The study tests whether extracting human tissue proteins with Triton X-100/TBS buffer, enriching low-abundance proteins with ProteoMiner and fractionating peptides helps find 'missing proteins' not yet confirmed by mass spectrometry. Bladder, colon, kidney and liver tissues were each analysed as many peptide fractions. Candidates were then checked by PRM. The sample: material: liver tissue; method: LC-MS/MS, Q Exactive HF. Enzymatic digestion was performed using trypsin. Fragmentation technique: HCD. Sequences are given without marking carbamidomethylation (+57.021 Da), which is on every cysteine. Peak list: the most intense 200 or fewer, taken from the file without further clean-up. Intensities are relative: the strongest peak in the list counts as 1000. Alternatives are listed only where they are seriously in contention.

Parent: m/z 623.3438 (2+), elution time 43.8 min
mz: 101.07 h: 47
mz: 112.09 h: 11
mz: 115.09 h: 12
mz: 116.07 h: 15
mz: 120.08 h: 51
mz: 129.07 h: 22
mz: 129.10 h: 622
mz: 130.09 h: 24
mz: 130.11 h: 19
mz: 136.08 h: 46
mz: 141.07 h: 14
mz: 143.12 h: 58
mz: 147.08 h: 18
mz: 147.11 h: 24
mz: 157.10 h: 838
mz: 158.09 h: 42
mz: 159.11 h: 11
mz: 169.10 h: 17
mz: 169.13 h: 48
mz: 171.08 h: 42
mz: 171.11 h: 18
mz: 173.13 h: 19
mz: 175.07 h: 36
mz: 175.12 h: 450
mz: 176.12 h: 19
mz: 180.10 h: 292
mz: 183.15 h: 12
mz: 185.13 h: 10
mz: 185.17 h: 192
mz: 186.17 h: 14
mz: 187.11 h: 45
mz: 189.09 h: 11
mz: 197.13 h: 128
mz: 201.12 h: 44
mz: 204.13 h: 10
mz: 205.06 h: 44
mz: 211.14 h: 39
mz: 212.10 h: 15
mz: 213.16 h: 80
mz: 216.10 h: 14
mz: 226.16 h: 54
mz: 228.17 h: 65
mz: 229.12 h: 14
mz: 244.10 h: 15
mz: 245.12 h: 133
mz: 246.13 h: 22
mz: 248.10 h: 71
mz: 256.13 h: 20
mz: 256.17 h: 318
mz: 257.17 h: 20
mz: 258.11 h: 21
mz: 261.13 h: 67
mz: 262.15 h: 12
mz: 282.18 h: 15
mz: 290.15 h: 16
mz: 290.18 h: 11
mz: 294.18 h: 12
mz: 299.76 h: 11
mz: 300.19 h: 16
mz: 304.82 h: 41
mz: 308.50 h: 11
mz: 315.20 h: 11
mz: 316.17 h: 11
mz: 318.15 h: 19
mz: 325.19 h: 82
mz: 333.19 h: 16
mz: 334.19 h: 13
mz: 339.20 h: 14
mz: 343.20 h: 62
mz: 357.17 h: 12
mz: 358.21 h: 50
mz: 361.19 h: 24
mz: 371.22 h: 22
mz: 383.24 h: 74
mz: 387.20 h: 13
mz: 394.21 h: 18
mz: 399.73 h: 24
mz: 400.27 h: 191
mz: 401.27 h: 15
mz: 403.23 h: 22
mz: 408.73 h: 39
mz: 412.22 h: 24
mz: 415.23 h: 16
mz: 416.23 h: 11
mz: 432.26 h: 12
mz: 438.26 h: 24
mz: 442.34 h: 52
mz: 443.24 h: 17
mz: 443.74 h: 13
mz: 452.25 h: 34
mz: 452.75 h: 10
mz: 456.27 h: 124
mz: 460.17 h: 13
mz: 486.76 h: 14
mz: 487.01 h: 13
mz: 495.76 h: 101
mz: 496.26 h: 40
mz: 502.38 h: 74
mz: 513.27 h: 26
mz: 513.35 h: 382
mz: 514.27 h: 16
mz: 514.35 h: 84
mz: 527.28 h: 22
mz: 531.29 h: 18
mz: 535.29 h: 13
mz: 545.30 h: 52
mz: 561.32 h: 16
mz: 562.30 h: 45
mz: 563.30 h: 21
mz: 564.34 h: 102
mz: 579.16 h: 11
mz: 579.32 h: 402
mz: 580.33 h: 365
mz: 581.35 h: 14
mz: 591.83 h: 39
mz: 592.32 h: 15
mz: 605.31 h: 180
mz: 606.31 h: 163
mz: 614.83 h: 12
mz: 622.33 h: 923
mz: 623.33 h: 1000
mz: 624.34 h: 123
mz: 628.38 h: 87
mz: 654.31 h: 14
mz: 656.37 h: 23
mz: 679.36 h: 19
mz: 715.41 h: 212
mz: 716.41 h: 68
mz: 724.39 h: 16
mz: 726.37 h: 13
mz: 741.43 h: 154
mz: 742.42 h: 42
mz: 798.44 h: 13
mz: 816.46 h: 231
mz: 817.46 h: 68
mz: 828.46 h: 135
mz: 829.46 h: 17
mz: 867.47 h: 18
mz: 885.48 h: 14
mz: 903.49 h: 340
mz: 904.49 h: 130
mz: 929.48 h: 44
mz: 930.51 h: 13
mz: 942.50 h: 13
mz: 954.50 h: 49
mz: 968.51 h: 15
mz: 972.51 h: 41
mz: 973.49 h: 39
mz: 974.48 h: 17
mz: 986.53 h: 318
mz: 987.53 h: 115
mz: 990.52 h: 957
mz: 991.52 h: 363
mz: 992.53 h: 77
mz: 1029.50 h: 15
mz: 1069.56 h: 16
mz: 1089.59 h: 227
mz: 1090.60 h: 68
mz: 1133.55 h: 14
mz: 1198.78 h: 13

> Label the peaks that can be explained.
y9 at 990.52, b1 at 157.10, a1 at 129.10, y1 at 175.12, y4 at 513.35, y9 M+1 at 991.52, y8 at 903.49, b2 at 256.17, y7 at 816.46, y10 at 1089.59, y6 at 715.41, y3 at 400.27, y8 M+1 at 904.49, y9^2+ at 495.76, y5 at 628.38, y4 M+1 at 514.35, b3-H2O at 325.19, y9 M+2 at 992.53, y3-NH3 at 383.24, y6 M+1 at 716.41, y10 M+1 at 1090.60, y7 M+1 at 817.46, a2 at 228.17, b3 at 343.20, internal PK at 226.16, y10^2+ at 545.30, y6^2+ at 358.21, internal VS at 187.11, internal DL-CO at 201.12, internal ST-H2O at 171.08, y1-NH3 at 158.09, y9-H2O at 972.51, y9^2+ M+1 at 496.26, y7^2+ at 408.73, internal LP at 211.14, y9-NH3 at 973.49, internal SS at 175.07, y8^2+ at 452.25, b5-H2O at 513.27, b4-H2O at 412.22, y7-H2O^2+ at 399.73, b10-H2O^2+ at 527.28, b2 M+1 at 257.17, a1 M+1 at 130.11, y1 M+1 at 176.12, internal SS-CO at 147.08, y8-H2O^2+ at 443.24, internal VS-H2O at 169.10, y3 M+1 at 401.27, internal DL at 229.12, y8-H2O at 885.48, y9-H2O^2+ at 486.76, y7-H2O at 798.44, y8-H2O^2+ M+1 at 443.74, prec-NH3^2+ at 614.83, internal LP-CO at 183.15, internal VS-CO at 159.11, internal ST at 189.09, Imm-R-NH3 at 112.09, a3 at 315.20

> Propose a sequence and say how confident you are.
[Carbamyl]-LVSSTSDLPKR
Est. probability: 99%

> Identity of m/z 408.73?
m/z 408.73 is labelled y7^2+, which refers to the last 7 residues (TSDLPKR), charge 2+.

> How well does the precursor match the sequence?
Referenced to the computed m/z of 623.3435, the error is +0.5 ppm.

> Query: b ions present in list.
b1, b2 and b3.